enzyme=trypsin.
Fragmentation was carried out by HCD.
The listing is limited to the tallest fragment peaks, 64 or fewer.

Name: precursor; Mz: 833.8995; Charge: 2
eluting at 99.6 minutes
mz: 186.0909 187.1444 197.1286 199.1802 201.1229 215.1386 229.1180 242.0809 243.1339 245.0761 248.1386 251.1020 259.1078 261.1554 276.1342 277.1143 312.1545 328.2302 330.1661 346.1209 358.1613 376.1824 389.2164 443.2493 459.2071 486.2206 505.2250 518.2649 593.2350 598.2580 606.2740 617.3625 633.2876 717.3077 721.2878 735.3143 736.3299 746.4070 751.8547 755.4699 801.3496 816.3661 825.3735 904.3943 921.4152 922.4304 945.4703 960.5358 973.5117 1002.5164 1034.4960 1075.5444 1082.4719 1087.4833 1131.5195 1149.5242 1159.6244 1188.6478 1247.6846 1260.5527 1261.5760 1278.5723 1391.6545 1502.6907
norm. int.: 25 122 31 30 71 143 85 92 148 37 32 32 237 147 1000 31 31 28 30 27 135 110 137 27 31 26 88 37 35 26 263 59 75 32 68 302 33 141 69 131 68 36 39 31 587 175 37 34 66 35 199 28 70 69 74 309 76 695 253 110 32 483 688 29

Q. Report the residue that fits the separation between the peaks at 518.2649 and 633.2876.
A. The distance between the peaks is 115.0227, which fits the residue mass of aspartate (D), 115.0269.

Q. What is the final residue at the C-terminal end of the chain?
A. Lysine, i.e. K.

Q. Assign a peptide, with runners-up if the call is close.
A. FQIQ[Deamidated]DISVETEDNK (secure, 99%)

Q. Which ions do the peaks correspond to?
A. internal-IS (201.1229), internal-IQ[Deamidated]-CO (215.1386), internal-DI (229.1180), internal-IQ[Deamidated] (243.1339), internal-Q[Deamidated]D (245.0761), a2 (248.1386), b2-NH3 (259.1078), y2 (261.1554), b2 (276.1342), internal-VET-H2O (312.1545), internal-VET (330.1661), internal-IQ[Deamidated]D (358.1613), y3 (376.1824), b3 (389.2164), internal-VETE (459.2071), internal-QIQ[Deamidated]D (486.2206), y4 (505.2250), b4 (518.2649), y5 (606.2740), b5 (633.2876), y6-H2O (717.3077), y6 (735.3143), precursor-NH3++ (825.3735), y8-NH3 (904.3943), y8 (921.4152), y9 (1034.4960), y10-H2O (1131.5195), y10 (1149.5242), y11-H2O (1260.5527), y11 (1278.5723), y12 (1391.6545)

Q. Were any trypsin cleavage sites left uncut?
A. None present.

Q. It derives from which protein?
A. Spectrin beta chain, non-erythrocytic 1 (SPTBN1, Q01082), residues 157 to 170 (other genes whose proteins hold it: 1).

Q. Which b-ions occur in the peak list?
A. b2, b3, b4 and b5.

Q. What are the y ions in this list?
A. y2, y3, y4, y5, y6, y8, y9, y10, y11 and y12.